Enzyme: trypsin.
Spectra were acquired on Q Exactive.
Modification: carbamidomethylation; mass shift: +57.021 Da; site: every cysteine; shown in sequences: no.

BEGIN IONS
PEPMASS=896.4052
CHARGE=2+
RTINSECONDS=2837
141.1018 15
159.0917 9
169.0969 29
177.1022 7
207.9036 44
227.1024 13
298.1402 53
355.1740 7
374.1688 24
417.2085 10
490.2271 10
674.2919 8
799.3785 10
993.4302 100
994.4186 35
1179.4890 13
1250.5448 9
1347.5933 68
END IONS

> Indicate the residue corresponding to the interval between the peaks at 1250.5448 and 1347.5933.
A gap of 97.0485 fits proline (P), residue mass 97.0528.

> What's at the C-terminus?
Arginine [R].

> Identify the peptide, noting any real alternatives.
APEFPAWPQYDDAER (99%)

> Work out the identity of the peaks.
| m/z | ion |
|---|---|
| 993.43 | y8 |
| 1347.59 | y11 |
| 298.14 | b3 |
| 169.10 | b2 |
| 374.17 | internal PEF |
| 141.10 | a2 |
| 227.10 | internal PE |
| 490.23 | y4 |
| 799.38 | b7 |
| 1250.54 | y10 |
| 159.09 | W immonium |
| 355.17 | internal PAW |

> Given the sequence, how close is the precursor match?
Referenced to the computed m/z of 896.4023, the error is +3.3 ppm.